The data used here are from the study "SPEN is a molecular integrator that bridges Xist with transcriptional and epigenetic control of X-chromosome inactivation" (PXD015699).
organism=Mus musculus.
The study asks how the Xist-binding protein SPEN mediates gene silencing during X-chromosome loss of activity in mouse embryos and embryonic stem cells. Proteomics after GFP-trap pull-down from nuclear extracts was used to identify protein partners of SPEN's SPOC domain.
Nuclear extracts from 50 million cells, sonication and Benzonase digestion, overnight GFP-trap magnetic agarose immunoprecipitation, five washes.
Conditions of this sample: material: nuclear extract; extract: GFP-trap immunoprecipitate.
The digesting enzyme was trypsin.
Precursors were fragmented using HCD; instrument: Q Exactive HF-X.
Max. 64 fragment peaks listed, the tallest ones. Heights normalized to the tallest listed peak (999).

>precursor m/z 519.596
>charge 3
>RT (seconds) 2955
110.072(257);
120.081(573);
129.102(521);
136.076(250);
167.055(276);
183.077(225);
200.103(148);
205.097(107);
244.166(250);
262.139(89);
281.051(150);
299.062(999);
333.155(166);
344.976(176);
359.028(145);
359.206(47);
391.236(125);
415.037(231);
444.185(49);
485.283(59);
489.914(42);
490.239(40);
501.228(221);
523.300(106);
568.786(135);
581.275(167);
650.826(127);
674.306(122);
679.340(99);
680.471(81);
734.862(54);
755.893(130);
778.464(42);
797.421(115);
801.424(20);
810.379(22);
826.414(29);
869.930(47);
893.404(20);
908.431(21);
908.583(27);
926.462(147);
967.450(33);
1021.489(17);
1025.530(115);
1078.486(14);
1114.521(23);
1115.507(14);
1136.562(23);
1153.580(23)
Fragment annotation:
120.081 → imm(F)
129.102 → y1-H2O+
136.076 → imm(Y)
183.077 → b2-NH3+
200.103 → b2+
244.166 → y2+
333.155 → int. QGF
391.236 → y3+
568.786 → y9-NH3++
650.826 → y10++
679.340 → y11++
734.862 → y12-NH3++
797.421 → y6+
926.462 → y7+
1025.530 → y8+
1136.562 → y9-NH3+
1153.580 → y9+
Likeliest peptide: AQGFQVEYKDFPK
Confidence: 99%
Modifications: none
Monoisotopic mass: 1555.7671 Da
Backbone bonds with an ion: 8 of 12
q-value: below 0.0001
Precursor neutral mass: 1555.766 Da
Order not fixed by the main ion series: A1-Q2, Y8-D10, P12-K13